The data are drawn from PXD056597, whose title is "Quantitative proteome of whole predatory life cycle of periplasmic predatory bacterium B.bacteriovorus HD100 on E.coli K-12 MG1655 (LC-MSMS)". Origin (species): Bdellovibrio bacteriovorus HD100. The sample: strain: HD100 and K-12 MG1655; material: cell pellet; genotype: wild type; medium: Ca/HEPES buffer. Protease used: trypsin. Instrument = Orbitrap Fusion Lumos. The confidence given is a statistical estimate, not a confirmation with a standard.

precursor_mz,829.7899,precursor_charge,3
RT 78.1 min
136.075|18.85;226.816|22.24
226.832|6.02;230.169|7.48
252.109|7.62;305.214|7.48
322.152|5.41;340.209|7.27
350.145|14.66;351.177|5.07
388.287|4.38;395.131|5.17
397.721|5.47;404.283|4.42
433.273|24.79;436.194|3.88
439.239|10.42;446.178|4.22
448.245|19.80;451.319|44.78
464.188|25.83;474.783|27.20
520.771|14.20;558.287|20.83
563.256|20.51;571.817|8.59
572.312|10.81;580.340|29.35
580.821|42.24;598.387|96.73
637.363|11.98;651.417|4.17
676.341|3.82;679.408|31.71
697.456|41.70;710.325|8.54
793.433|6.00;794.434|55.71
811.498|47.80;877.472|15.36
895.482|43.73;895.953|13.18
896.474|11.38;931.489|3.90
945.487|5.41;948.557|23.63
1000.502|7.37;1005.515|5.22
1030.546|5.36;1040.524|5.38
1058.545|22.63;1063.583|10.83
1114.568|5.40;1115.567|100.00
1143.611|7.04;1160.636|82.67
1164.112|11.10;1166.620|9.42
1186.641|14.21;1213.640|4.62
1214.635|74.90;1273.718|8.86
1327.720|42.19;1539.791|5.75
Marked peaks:
* 451.319 = y1+ +K[+304.2071]
* 598.387 = y2+ +F
* 697.456 = y3+ +V
* 811.498 = y4+ +N
* 948.557 = y5+ +H
* 474.783 = y5++
* 1063.583 = y6+ +D
* 1160.636 = y7+ +P
* 580.821 = y7++
* 1273.718 = y8+ +I
* 637.363 = y8++
* 433.273 = b1+ +[+304.2071]-Q
* 580.340 = b2+ +F
* 679.408 = b3+ +V
* 794.434 = b4+ +D
* 895.482 = b5+ +T
* 1058.545 = b6+ +Y
* 1115.567 = b7+ +G
* 1214.635 = b8+ +V
* 1327.720 = b9+ +I
* 1539.791 = b11+ +PD
* 895.953 = b13++ +HN
* 945.487 = b14++ +V
* 1143.611 = y7-NH3+
* 571.817 = y7-H2O++
* 572.312 = y7-NH3++
* 877.472 = b5-H2O+
* 651.417 = a3+
* 1030.546 = a6+
* 1186.641 = a8+
* 252.109 = internal HN
* 350.145 = internal PDH
* 351.177 = internal HNV
* 464.188 = internal PDHN
* 563.256 = internal PDHNV
* 710.325 = internal PDHNVF
* 136.075 = immonium Y
* 305.214 = whole tag
Shortlist: {"[+304.2071]-QFVDTYGVIPDHNVFK[+304.2071]": "near certain, 99%"}
Theoretical neutral mass: 2486.3455 Da
Matched intensity: 83%
Species: Bdellovibrio bacteriovorus
Observed mass: 2486.348 Da
Residues whose order the peaks leave open: none